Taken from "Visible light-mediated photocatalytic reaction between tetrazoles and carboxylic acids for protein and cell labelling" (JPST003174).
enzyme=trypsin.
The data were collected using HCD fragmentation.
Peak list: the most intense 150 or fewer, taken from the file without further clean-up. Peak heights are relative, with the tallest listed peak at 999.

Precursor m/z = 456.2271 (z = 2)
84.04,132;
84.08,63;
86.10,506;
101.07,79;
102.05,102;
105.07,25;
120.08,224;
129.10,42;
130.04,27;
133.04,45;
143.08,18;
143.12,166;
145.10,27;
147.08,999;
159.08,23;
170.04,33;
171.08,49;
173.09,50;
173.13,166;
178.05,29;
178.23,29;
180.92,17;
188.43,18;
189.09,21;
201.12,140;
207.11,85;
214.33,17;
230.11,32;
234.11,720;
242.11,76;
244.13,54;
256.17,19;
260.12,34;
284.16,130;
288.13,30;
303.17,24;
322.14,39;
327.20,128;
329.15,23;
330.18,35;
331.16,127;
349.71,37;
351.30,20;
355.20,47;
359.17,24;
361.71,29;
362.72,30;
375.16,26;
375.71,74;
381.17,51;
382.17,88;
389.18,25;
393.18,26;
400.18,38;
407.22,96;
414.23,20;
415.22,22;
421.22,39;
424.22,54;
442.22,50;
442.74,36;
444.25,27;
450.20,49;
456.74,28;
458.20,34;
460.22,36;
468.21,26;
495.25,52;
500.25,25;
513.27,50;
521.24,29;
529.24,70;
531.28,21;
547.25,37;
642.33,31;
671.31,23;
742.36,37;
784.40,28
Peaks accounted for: 147.08 = y(1) | 234.11 = y(2) | 381.17 = y(3) | 468.21 = y(4) | 201.12 = b(2) | 531.28 = b(6) | 450.20 = y(4)-H2O | 284.16 = b(3)-H2O | 355.20 = b(4)-H2O | 513.27 = b(6)-H2O | 173.13 = a(2) | 143.08 = internal-AA | 145.10 = internal-TA-CO | 159.08 = internal-AS | 171.08 = internal-ST-H2O | 173.09 = internal-TA | 189.09 = internal-ST | 230.11 = internal-AAS | 242.11 = internal-STA-H2O | 244.13 = internal-TAA | 260.12 = internal-STA | 322.14 = internal-SFS | 331.16 = internal-STAA | 393.18 = internal-ASFS | 84.04 = Imm-Q-NH3 | 86.10 = Imm-L/I | 101.07 = Imm-Q | 120.08 = Imm-F
Leading candidate: LSTAASFSQ, near certain
Mods: none
Precursor mass error: +0.0 ppm
Matched intensity: 65%
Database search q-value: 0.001
Order not fixed by the main ion series: L1-S2, T3-A5